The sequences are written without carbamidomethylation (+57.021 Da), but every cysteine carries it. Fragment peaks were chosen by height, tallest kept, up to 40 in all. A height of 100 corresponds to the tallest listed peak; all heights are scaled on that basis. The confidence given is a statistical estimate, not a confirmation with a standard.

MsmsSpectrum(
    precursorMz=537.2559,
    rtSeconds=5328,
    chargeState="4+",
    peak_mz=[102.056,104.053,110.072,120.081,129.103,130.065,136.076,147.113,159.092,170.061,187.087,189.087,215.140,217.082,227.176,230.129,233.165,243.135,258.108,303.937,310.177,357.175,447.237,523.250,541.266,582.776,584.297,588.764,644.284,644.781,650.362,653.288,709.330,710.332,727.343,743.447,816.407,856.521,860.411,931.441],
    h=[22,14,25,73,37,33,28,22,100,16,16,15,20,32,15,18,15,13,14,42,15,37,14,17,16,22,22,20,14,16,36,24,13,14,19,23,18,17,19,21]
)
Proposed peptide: QEVPSWLENMAFEHHYK via the M+1 peak [90%]
Modified residues: none; Cleavages seen: 12 of 16; Observed mass: 2144.994 Da (M+1 peak); Order not shown by the fragments: Q1-E2, P4-S5, N9-M10, F12-E13
Marked peaks: {"immonium E": 102.06, "immonium M": 104.05, "immonium H": 110.07, "immonium F": 120.08, "y1-H2O": 129.10, "immonium Y": 136.08, "y1": 147.11, "immonium W": 159.09, "int(LE-CO)": 215.14, "int(LE)": 243.14, "b2": 258.11, "y2": 310.18, "b3": 357.18, "y3": 447.24, "b5-H2O": 523.25, "b5": 541.27, "y4": 584.30, "y9 2+": 588.76, "y10-H2O 2+": 644.28, "y10-NH3 2+": 644.78, "y10 2+": 653.29, "b6-H2O": 709.33, "b6-H2O isotope": 710.33, "b6": 727.34, "y6": 860.41, "y7": 931.44}

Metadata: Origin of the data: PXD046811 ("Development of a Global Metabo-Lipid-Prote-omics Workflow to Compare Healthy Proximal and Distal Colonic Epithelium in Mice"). Organism(s): Mus musculus. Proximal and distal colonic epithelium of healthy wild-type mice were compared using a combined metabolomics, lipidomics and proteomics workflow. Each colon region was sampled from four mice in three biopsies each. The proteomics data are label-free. Recorded for this sample: genotype: wild type; health: healthy. Proteolysis was carried out with trypsin. The fragmentation method was HCD, and the measurements were made on Q Exactive HF-X.